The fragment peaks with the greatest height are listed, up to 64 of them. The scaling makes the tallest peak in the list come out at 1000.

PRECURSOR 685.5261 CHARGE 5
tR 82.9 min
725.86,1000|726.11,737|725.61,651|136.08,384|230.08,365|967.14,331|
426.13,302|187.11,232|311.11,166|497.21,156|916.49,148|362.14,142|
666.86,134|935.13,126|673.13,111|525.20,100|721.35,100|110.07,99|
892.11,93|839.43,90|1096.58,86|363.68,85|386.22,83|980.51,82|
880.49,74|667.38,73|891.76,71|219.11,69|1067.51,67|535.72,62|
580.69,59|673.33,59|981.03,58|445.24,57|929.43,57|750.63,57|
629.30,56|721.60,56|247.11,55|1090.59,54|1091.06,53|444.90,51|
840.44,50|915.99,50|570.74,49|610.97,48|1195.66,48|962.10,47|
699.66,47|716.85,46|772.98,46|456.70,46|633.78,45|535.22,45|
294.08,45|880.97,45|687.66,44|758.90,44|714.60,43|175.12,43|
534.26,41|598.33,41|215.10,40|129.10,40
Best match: YM[Oxidation]DVPENNQHGYEAGSVALHVEKLPNEPNR
Posterior probability: 0.99
Precursor error: -0.2 ppm | Matched intensity: 36% | Bond coverage: 16 of 29 | Organism: Homo sapiens | Residues the ladder does not order: Y1-M2, P5-E6, N7-Y12, G15-V17, A18-L19, E22-K23, N26-E27, P28-N29
Fragment matches:
725.86,1000 ?|726.11,737 ?|725.61,651 ?|136.08,384 immonium Y|230.08,365 ?|967.14,331 y(26)^3+|
426.13,302 b(3)|187.11,232 ?|311.11,166 b(2)|497.21,156 a(4)|916.49,148 ?|362.14,142 b(3)-CH4SO|
666.86,134 y(11)^2+|935.13,126 ?|673.13,111 ?|525.20,100 b(4)|721.35,100 ?|110.07,99 immonium H|
892.11,93 ?|839.43,90 y(7)|1096.58,86 y(9)|363.68,85 y(6)^2+|386.22,83 y(3)|980.51,82 y(18)^2+|
880.49,74 y(16)^2+|667.38,73 ?|891.76,71 y(24)^3+|219.11,69 ?|1067.51,67 ?|535.72,62 ?|
580.69,59 ?|673.33,59 ?|981.03,58 ?|445.24,57 y(11)^3+ isotope|929.43,57 ?|750.63,57 ?|
629.30,56 y(5)|721.60,56 ?|247.11,55 b(2)-CH4SO|1090.59,54 ?|1091.06,53 ?|444.90,51 y(11)^3+|
840.44,50 ?|915.99,50 y(17)^2+|570.74,49 ?|610.97,48 ?|1195.66,48 y(10)|962.10,47 ?|
699.66,47 ?|716.85,46 ?|772.98,46 ?|456.70,46 ?|633.78,45 ?|535.22,45 ?|
294.08,45 ?|880.97,45 ?|687.66,44 ?|758.90,44 y(13)^2+|714.60,43 ?|175.12,43 y(1)|
534.26,41 ?|598.33,41 y(10)^2+|215.10,40 ?|129.10,40 ?

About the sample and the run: Taxon: Homo sapiens. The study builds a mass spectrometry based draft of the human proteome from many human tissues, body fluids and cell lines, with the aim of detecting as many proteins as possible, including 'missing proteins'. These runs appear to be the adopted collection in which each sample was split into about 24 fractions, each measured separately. Cleavage enzyme: trypsin. Fragmentation technique: HCD.